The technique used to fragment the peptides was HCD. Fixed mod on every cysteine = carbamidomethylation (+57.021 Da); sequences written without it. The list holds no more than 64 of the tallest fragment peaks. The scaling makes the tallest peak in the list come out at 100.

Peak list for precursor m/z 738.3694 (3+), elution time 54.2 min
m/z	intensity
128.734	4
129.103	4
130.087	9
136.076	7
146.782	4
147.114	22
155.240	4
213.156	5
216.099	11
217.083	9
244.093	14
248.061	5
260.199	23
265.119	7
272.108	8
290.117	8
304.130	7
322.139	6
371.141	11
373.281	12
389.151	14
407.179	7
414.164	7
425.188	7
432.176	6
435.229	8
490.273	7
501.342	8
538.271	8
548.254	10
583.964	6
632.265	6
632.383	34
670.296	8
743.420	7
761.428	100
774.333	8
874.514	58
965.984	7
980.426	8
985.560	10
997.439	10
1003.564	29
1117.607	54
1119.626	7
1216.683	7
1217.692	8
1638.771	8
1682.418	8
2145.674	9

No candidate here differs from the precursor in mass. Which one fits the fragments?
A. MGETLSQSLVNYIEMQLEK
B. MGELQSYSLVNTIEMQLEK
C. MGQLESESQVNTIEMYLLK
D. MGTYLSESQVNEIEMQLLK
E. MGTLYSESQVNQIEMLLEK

The answer is D, MGTYLSESQVNEIEMQLLK. Match counts for b and y ions: 1 for A, 1 for B, 3 for C, 12 for D and 6 for E.

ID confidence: 0.99
Interpreted peaks: 129.103 y1-H2O, 130.087 y1-NH3, 136.076 Imm-Y, 147.114 y1, 216.099 internal-SQ, 217.083 internal-SE, 244.093 internal-NE, 260.199 y2, 265.119 internal-TY, 272.108 b3-H2O, 290.117 b3, 304.130 internal-GTY-H2O, 322.139 internal-GTY, 371.141 internal-EMQ-H2O, 373.281 y3, 389.151 internal-EMQ, 432.176 internal-SESQ, 435.229 internal-GTYL, 501.342 y4, 548.254 b5-H2O, 632.383 y5, 743.420 y6-H2O, 761.428 y6, 874.514 y7, 980.426 b9-NH3, 985.560 y8-H2O, 997.439 b9, 1003.564 y8, 1117.607 y9, 1216.683 y10, 1217.692 y10 13C